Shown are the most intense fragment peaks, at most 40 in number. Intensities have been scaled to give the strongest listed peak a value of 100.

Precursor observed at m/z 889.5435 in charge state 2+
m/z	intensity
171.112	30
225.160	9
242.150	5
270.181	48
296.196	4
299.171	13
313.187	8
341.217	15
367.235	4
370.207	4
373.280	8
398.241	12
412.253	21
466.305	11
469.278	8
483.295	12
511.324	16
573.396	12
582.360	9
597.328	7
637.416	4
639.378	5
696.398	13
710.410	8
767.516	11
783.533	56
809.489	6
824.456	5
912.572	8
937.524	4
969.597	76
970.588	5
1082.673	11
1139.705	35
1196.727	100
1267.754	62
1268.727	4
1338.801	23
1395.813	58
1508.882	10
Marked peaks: 373.28 [y3] | 573.40 [y5] | 783.53 [y7] | 912.57 [y8] | 969.60 [y9] | 1082.67 [y10] | 1139.71 [y11] | 1196.73 [y12] | 1267.75 [y13] | 1338.80 [y14] | 1395.81 [y15] | 1508.88 [y16] | 171.11 [b2] | 270.18 [b3] | 511.32 [b6] | 582.36 [b7] | 639.38 [b8] | 696.40 [b9] | 809.49 [b10] | 242.15 [internal-LGA] | 299.17 [internal-AGGI] | 313.19 [internal-LGAA] | 341.22 [internal-AVLG]
Plausible peptides: {"VAVLGAAGGIGQ[+0.9840]PLSLLLK": "99%"}
Monoisotopic mass: 1777.0713 Da
Precursor mass error: +0.6 ppm
Explained intensity: 82%
Species: Sordaria macrospora
Precursor neutral mass: 1777.072 Da

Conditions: Taxonomy: Sordaria macrospora. Conditions of this sample: strain: R19027 (wild type); genotype: wild type; genome: PRJNA391581; material: mycelium; time: 7 days; medium: BMM liquid medium; method: trypsin digestion, pH 8. The proteins had been digested by trypsin.